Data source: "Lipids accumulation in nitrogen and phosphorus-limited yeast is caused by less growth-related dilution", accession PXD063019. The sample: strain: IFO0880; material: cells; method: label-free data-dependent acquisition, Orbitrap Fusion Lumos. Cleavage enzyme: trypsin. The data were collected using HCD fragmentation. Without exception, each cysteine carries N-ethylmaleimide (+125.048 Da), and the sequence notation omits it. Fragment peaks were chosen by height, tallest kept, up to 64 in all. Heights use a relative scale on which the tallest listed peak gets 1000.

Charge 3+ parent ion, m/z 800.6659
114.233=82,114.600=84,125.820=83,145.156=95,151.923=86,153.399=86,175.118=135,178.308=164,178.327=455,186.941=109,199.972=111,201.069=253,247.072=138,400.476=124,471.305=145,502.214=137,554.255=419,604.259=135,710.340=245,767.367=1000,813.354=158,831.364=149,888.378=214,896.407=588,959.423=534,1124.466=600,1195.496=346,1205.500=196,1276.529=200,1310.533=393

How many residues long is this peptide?
The peptide has 22 residues.

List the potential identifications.
GSYHGDTIGAMDACEGGVYSER
ID confidence: 99%
Other contenders: n/a

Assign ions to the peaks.
175.118 (y1) | 247.072 (internal-MD) | 502.214 (b5) | 554.255 (y4) | 710.340 (y6) | 767.367 (y7) | 813.354 (b8-H2O) | 831.364 (b8) | 888.378 (b9) | 896.407 (y8) | 959.423 (b10) | 1124.466 (y9) | 1195.496 (y10) | 1205.500 (b12) | 1276.529 (b13) | 1310.533 (y11)

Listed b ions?
b5, b8, b9, b10, b12 and b13.